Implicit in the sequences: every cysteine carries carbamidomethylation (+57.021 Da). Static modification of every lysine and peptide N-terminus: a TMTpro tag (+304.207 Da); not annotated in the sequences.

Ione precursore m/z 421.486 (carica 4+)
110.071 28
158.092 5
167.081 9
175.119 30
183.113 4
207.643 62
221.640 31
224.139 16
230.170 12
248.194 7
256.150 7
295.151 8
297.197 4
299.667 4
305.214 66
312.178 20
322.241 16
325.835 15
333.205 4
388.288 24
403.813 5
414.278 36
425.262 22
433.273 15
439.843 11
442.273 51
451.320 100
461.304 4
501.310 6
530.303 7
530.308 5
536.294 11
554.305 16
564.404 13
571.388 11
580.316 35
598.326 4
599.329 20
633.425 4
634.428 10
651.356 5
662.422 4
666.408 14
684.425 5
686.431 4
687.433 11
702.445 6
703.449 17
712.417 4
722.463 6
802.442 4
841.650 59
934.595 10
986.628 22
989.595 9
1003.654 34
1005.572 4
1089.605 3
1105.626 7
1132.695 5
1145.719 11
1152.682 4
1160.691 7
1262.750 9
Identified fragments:
ion	m/z
imm(H)	110.071
y1-NH3	158.092
y1	175.119
y2-NH3	295.151
intact tag	305.214
y2	312.178
y3	425.262
b1	433.273
y4-H2O	536.294
y4	554.305
y5	651.356
b3-H3PO4	934.595
y7-H3PO4	1152.682
b5-H3PO4	1160.691
Peptide call: QKS[Phospho]PEIHR (very high, 99%)
Mods: phosphorylation on S3
Formula: C58[13C]14H122N17[15N]4O22P
Residues whose order the peaks leave open: K2-S3

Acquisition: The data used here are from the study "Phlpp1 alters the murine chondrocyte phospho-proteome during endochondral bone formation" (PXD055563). The sample derives from Mus musculus. Conditions of this sample: material: chondrocytes; extract: phosphopeptide enriched (Fe-NTA); fraction: 12. Protease for the digest: trypsin. Data were collected on Orbitrap Fusion Lumos.